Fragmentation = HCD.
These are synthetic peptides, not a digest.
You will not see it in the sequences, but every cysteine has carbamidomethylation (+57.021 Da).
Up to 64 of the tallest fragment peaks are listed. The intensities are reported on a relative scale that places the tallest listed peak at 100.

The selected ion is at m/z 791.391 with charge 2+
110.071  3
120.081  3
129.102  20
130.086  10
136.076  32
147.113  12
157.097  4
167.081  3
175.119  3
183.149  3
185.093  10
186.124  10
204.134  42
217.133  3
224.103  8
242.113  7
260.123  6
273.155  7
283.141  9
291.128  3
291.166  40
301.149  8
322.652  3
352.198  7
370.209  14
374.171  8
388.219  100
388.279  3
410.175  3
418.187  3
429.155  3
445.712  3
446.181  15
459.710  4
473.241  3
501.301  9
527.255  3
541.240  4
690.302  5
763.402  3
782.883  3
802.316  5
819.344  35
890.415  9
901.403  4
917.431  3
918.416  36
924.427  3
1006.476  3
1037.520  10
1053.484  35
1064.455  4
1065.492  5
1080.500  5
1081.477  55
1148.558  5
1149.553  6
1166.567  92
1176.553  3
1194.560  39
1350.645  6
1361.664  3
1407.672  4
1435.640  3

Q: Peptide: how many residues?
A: Residues: 13.

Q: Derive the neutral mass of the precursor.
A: 1580.767 Da, which is the difference m/z − 1.00728 multiplied by 2.

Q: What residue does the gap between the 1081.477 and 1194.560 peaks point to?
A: The two peaks differ by 113.083; this matches leucine or isoleucine (L/I), residue mass 113.084.

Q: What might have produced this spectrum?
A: ECRPFEVYLPSGK
Estimated confidence: probable, 95%

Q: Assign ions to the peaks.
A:
mz,ion
147.113,y1
204.134,y2
291.166,y3
388.219,y4
501.301,y5
446.181,b3
690.302,b5
819.344,b6
410.175,b6(2+)
918.416,b7
459.710,b7(2+)
1081.477,b8
541.240,b8(2+)
1194.560,b9
129.102,y1-H2O
130.086,y1-NH3
186.124,y2-H2O
273.155,y3-H2O
370.209,y4-H2O
429.155,b3-NH3
802.316,b6-NH3
1064.455,b8-NH3
1176.553,b9-H2O
418.187,a3
890.415,a7
1053.484,a8
1166.567,a9
782.883,parent-NH3(2+)
157.097,internal PS-CO
167.081,internal PS-H2O
185.093,internal PS
224.103,internal PSG-H2O
242.113,internal PSG
374.171,internal PFE
473.241,internal PFEV
120.081,immonium F
136.076,immonium Y

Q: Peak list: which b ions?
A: b3, b5, b6, b7, b8 and b9.

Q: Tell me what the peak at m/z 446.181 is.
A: m/z 446.181, ion b3, the first 3 residues (ECR), charge 1+.

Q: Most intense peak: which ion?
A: The ion y4 accounts for m/z 388.219: the last 4 residues (PSGK), charge 1+.